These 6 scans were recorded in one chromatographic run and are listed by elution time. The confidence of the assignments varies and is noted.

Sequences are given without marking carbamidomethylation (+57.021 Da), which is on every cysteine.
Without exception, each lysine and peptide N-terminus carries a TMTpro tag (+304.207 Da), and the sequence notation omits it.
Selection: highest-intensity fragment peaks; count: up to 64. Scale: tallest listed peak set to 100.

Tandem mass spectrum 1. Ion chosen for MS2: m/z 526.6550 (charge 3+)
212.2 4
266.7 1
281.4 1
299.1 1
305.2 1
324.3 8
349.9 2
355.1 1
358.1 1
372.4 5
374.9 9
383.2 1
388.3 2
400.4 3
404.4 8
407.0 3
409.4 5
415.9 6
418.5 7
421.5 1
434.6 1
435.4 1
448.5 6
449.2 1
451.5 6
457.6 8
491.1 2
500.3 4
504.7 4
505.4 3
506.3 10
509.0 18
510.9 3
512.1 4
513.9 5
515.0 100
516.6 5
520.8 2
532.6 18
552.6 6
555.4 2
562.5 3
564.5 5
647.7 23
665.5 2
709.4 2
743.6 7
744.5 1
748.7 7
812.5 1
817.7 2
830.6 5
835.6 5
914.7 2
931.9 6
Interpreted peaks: none made
Peptide matches: unassigned
Measured neutral mass: 1576.943 Da

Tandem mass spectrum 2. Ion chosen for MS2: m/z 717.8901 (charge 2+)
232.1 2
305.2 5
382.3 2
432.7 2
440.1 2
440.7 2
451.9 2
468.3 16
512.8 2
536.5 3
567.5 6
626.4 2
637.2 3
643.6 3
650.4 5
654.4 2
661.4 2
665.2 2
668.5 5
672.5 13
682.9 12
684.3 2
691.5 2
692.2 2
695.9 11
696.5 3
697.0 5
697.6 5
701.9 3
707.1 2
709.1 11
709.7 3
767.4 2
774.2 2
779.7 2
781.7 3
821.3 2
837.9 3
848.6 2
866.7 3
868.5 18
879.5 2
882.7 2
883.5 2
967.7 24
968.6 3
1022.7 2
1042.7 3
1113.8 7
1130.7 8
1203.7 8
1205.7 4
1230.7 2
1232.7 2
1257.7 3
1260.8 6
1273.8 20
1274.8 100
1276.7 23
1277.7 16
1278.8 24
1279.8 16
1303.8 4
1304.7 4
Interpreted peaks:
654.4  y5+
868.5  y7+
967.7  y8+
468.3  b1+
567.5  b2+
668.5  b3+
781.7  b4+
882.7  b5+
1042.7  b6+
1113.8  b7+
1260.8  b8+
305.2  y2-NH3+
536.5  y4-NH3+
650.4  b3-H2O+
709.1  precursor-H2O++
968.6  y8+ isotope
Peptide matches:
1) YVTLTCAFR - 99%
Bonds covered: 8 of 8; Measured neutral mass: 1433.766 Da

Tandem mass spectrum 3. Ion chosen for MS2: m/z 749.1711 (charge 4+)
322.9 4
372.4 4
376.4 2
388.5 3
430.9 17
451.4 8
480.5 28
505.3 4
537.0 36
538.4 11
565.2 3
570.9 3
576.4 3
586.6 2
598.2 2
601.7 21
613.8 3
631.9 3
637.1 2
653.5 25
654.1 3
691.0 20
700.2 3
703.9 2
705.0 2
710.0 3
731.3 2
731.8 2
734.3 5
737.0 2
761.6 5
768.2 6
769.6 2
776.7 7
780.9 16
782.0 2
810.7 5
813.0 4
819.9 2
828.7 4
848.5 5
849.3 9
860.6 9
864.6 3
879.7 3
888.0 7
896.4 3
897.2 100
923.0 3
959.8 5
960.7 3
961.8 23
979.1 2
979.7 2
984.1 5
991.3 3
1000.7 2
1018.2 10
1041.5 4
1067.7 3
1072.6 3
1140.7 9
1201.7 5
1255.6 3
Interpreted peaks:
451.4  y1+
538.4  y2+
653.5  y3+
505.3  y6++
769.6  y11++
848.5  y13++
897.2  y14++
961.8  y15++
1018.2  y16++
1067.7  y17++
376.4  b1+
761.6  b5+
860.6  b6+
430.9  b6++
959.8  b7+
480.5  b7++
537.0  b8++
1201.7  b9+
960.7  b7+ isotope
Peptide matches:
1) AQASVVVLEPGTIQTSVQEVN(deam)SK - 98%
Bonds covered: 12 of 22; Measured neutral mass: 2992.655 Da

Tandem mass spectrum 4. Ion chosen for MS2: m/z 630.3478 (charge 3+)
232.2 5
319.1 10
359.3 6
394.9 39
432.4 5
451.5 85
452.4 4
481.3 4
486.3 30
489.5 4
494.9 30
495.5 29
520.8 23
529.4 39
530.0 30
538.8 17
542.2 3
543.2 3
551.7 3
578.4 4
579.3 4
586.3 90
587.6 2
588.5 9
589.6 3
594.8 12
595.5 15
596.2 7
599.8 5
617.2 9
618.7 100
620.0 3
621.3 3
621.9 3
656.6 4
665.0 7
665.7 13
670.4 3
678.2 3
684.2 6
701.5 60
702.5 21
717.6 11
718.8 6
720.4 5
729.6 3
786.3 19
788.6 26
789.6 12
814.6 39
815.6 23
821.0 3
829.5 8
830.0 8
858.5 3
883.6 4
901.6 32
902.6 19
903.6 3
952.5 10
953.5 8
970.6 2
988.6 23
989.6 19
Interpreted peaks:
232.2  y2+
319.1  y3+
432.4  y4+
529.4  y5+
586.3  y6+
701.5  y7+
814.6  y8+
451.5  y9++
494.9  y10++
489.5  b2+
588.5  b3+
717.6  b4+
788.6  b5+
394.9  b5++
538.8  b8++
594.8  b9++
729.6  b12++
786.3  b13++
829.5  b14++
901.6  y9+ or b6+
988.6  y10+ or b7+
589.6  b3+ isotope
702.5  y7+ isotope
718.8  b4+ isotope
789.6  b5+ isotope
815.6  y8+ isotope
Peptide matches:
1) LAVEALSSLDGD(-h2o)LSGR - 85%
Bonds covered: 13 of 15; Measured neutral mass: 1888.022 Da

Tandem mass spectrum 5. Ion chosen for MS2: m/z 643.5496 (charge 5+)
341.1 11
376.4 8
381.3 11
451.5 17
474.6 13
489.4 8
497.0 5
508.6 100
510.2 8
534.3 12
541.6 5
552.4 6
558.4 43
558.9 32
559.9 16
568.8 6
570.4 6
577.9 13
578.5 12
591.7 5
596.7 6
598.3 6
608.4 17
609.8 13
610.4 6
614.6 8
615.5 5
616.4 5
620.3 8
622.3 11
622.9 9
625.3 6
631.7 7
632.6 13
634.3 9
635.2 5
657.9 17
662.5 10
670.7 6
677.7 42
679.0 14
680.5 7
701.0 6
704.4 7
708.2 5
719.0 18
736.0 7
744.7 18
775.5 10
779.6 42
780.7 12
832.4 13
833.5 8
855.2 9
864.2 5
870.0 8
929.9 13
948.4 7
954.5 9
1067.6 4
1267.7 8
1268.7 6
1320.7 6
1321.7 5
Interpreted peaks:
451.5  y1+
508.6  y2+
474.6  y6++
510.2  y7++
558.4  y8++
679.0  y10++
744.7  y11++
632.6  b3+
779.6  b4+
1267.7  b8+
864.2  b12++
929.9  b13++
614.6  b3-H2O+
855.2  b12-H2O++
780.7  b4+ isotope
1268.7  b8+ isotope
Peptide matches:
1) LLTFPDYLP(ox)CSVMLQPAPQDVGK - 65%
2) LLTFPDYLPCSVM(ox)LQPAPQDVGK - 30%
Too few site-determining ions to place the modification firmly.
Measured neutral mass: 3212.712 Da

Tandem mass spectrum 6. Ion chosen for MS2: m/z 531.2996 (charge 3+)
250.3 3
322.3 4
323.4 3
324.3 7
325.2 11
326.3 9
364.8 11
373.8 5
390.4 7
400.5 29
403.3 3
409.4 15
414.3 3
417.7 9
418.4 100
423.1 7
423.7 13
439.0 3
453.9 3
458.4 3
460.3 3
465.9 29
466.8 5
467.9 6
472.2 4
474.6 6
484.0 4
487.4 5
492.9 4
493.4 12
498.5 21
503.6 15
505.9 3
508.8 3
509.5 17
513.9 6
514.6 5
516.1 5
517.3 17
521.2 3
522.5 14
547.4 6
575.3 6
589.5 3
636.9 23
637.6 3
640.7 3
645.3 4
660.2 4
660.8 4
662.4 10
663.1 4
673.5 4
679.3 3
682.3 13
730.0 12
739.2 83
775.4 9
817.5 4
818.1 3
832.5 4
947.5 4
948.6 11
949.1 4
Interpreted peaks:
575.3  y4+
662.4  y5+
775.4  y6+
947.5  y8+
418.4  b1+
817.5  b6+
409.4  b6++
465.9  b7++
509.5  b8++
682.3  b10++
739.2  b11++
400.5  b6-H2O++
730.0  b11-H2O++
390.4  a1+
Peptide matches:
1) LAGVTALSCWLP - 85%
Bonds covered: 7 of 11; Measured neutral mass: 1590.877 Da

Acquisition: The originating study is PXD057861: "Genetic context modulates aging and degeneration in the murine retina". Species of origin: Mus musculus. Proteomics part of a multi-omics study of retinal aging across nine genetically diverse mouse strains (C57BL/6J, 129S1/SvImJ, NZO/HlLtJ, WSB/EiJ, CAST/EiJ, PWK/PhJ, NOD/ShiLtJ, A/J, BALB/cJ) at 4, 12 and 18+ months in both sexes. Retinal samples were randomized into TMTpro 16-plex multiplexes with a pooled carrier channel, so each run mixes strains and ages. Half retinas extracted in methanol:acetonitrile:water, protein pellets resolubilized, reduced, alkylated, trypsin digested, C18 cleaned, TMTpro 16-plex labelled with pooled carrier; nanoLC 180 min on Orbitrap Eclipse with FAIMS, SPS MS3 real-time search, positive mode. Digestion enzyme: trypsin. Spectra from Orbitrap Eclipse, fragmentation method CID. Fragment tolerance: 0.5 m/z.